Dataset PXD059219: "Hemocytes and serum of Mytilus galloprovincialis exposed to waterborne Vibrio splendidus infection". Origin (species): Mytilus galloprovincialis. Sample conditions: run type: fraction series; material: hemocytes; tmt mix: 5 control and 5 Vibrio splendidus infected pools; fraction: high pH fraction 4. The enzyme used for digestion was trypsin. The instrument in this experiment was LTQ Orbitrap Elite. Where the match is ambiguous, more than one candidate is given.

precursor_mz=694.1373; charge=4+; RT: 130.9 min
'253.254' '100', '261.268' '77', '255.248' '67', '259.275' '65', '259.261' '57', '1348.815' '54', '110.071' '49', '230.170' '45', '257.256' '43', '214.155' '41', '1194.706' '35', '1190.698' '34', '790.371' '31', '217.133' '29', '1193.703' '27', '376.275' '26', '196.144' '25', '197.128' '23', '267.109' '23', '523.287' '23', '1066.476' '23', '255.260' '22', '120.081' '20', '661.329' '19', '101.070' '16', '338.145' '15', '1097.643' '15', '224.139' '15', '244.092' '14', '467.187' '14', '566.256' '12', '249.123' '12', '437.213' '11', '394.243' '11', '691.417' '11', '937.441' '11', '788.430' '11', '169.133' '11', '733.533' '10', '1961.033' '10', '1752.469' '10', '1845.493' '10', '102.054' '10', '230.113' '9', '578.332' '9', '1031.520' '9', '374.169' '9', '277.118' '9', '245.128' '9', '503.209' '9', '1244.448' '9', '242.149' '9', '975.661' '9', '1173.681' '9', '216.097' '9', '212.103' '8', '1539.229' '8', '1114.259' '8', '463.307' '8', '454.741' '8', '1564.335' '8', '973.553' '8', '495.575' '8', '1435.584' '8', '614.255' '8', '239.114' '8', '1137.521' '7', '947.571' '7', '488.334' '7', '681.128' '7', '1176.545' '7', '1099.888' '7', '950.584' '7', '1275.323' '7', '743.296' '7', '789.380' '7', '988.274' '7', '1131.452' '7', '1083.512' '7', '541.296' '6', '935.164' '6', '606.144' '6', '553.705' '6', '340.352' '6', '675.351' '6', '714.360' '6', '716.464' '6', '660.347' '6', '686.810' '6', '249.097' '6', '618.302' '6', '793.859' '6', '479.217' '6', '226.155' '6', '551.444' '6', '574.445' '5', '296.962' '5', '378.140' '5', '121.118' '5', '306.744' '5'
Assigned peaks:
ion	m/z
a_1+	101.070
Imm-E	102.054
Imm-H	110.071
Imm-F	120.081
internal AGT-H2O	212.103
a_2+	214.155
b_2-H2O+	224.139
internal AGT	230.113
cleaved tag	230.170
b_2+	242.149
internal AEH	338.145
internal PFE	374.169
y_1+	376.275
b_4-H2O+	394.243
internal VAEH	437.213
internal AEHE	467.187
y_4++	488.334
b_5-H2O+	523.287
b_5+	541.296
b_6-H2O+	660.347
b_6-NH3+	661.329
y_2+	733.533
b_7-H2O+	789.380
b_7-NH3+	790.371
b_8-NH3+	937.441
internal PFEELK[TMT6plex]	973.553
y_4+	975.661
b_9-NH3+	1066.476
b_9+	1083.512
b_10-NH3+	1137.521
y_7+	1348.815
Candidate: QIVAEHEFEAGTLPFEELK[TMT6plex]K[TMT6plex] [0.90]
Modifications: a TMT 6/10/11-plex tag on K19 and a TMT 6/10/11-plex tag on K20 | Precursor mass error: +3.5 ppm | Cleavages seen: 7 of 19 | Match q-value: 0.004 | Neutral mass: 2772.520 Da